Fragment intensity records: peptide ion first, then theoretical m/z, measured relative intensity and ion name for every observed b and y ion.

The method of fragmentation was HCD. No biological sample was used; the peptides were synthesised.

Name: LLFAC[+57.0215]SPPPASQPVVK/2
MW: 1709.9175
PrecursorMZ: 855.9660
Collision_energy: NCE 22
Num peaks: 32
147.113 4 y1+
227.175 8 b2+
246.181 2 y2+
374.244 11 b3+
442.302 15 y4+
445.281 11 b4+
461.771 1 y9++
510.298 10 y10++
553.814 2 y11++
570.361 3 y5+
605.312 11 b5+
633.829 4 y12++
657.393 4 y6+
669.348 5 y13++
692.344 30 b6+
728.430 1 y7+
742.882 23 y14++
789.396 4 b7+
799.424 2 y15++
825.483 3 y8+
886.449 1 b8+
922.536 16 y9+
1019.588 100 y10+
1054.539 2 b10+
1106.620 31 y11+
1141.571 2 b11+
1266.651 17 y12+
1269.630 7 b12+
1337.688 8 y13+
1465.751 1 b14+
1484.757 2 y14+
1564.819 2 b15+

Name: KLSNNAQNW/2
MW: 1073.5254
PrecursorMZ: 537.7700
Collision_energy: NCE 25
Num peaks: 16
205.097 100 y1+
242.186 9 b2+
279.156 3 b5++
314.674 10 b6++
319.140 66 y2+
329.218 6 b3+
378.704 4 b7++
435.725 15 b8++
443.261 6 b4+
447.199 8 y3+
518.236 5 y4+
557.304 16 b5+
628.341 33 b6+
756.400 98 b7+
833.354 4 y7+
870.443 95 b8+

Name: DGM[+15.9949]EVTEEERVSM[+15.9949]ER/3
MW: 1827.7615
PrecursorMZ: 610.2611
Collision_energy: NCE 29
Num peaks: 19
173.056 3 b2+
175.119 3 y1+
304.162 1 y2+
320.091 14 b3+
397.203 3 y6++
449.134 9 b4+
451.197 1 y3+
461.724 9 y7++
526.245 8 y8++
538.229 2 y4+
548.202 2 b5+
590.767 13 y9++
637.297 1 y5+
641.291 100 y10++
646.277 1 b11++
690.825 62 y11++
755.346 85 y12++
828.864 6 y13++
857.375 1 y14++

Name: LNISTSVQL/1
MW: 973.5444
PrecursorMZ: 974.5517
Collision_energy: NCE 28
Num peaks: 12
228.134 100 b2+
260.160 55 y2+
341.218 44 b3+
359.229 13 y3+
428.250 33 b4+
446.261 10 y4+
547.309 15 y5+
616.330 34 b6+
634.341 12 y6+
715.398 40 b7+
843.457 63 b8+
861.468 39 y8+

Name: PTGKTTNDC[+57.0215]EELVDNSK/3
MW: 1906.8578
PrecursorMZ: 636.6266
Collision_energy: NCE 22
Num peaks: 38
147.113 5 y1+
199.108 25 b2+
234.145 9 y2+
256.129 2 b3+
338.187 4 y6++
348.188 18 y3+
350.685 3 b7++
384.224 5 b4+
402.709 6 y7++
408.198 48 b8++
463.215 52 y4+
467.230 2 y8++
485.272 2 b5+
488.214 28 b9++
547.245 18 y9++
552.735 62 b10++
562.283 78 y5+
586.320 2 b6+
604.759 5 y10++
617.256 100 b11++
661.780 4 y11++
673.798 59 b12++
675.367 59 y6+
700.362 7 b7+
723.332 16 b13++
762.828 2 y13++
780.846 20 b14++
804.410 43 y7+
815.389 10 b8+
837.867 3 b15++
855.386 50 y15++
881.383 3 b16++
905.910 47 y16++
933.452 21 y8+
975.420 2 b9+
1093.483 12 y9+
1104.463 4 b10+
1233.505 2 b11+

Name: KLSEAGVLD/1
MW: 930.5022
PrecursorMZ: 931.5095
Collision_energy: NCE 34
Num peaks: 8
242.186 19 b2+
247.129 19 y2+
329.218 14 b3+
474.256 5 y5+
529.298 51 b5+
586.320 30 b6+
685.388 100 b7+
798.472 44 b8+

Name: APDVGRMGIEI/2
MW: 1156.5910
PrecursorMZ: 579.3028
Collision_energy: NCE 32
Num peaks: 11
132.102 42 y1+
169.097 16 b2+
261.145 10 y2+
284.124 47 b3+
543.784 39 y10++
718.392 9 y6+
775.413 63 y7+
874.482 42 y8+
897.461 58 b9+
989.508 100 y9+
1026.504 35 b10+

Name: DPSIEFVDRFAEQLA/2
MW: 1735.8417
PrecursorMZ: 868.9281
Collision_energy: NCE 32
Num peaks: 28
203.139 26 y2+
213.087 38 b2+
300.119 100 b3+
331.198 7 y3+
413.203 16 b4+
460.240 1 y4+
530.259 7 b9++
542.246 45 b5+
603.793 5 b10++
639.312 10 b11++
689.314 18 b6+
703.833 18 b12++
767.862 8 b13++
788.383 7 b7+
824.404 3 b14++
834.447 18 y7+
903.409 1 b8+
949.474 30 y8+
1048.542 35 y9+
1059.510 13 b9+
1195.611 63 y10+
1206.579 9 b10+
1277.616 19 b11+
1324.653 87 y11+
1406.659 40 b12+
1437.737 16 y12+
1524.769 14 y13+
1534.717 22 b13+

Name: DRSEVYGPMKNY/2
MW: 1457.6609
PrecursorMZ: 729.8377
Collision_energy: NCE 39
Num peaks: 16
182.081 7 y1+
272.135 8 b2+
296.124 6 y2+
359.167 3 b3+
375.674 1 b6++
404.185 3 b7++
424.219 7 y3+
488.210 42 b4+
582.279 4 b10++
587.278 31 b5+
639.301 4 b11++
750.342 16 b6+
807.363 100 b7+
904.416 8 b8+
1035.456 20 b9+
1163.551 9 b10+

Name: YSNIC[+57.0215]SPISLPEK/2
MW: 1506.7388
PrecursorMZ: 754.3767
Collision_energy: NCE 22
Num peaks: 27
147.113 4 y1+
251.103 7 b2+
276.155 1 y2+
365.146 34 b3+
373.208 76 y3+
478.230 31 b4+
486.292 10 y4+
515.766 2 y9++
572.308 3 y10++
573.324 16 y5+
629.329 21 y11++
638.260 13 b5+
672.845 7 y12++
686.408 1 y6+
725.292 7 b6+
783.461 32 y7+
822.345 1 b7+
870.493 44 y8+
935.429 6 b8+
1022.461 4 b9+
1030.524 100 y9+
1135.545 18 b10+
1143.608 17 y10+
1232.598 1 b11+
1257.651 9 y11+
1344.683 3 y12+
1361.641 1 b12+

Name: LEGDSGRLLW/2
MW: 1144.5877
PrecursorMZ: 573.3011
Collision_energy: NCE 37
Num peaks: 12
205.097 20 y1+
243.134 21 b2+
300.155 1 b3+
318.181 4 y2+
644.388 9 y5+
715.337 8 b7+
731.420 59 y6+
828.421 9 b8+
846.447 11 y7+
903.468 100 y8+
941.505 5 b9+
1032.511 38 y9+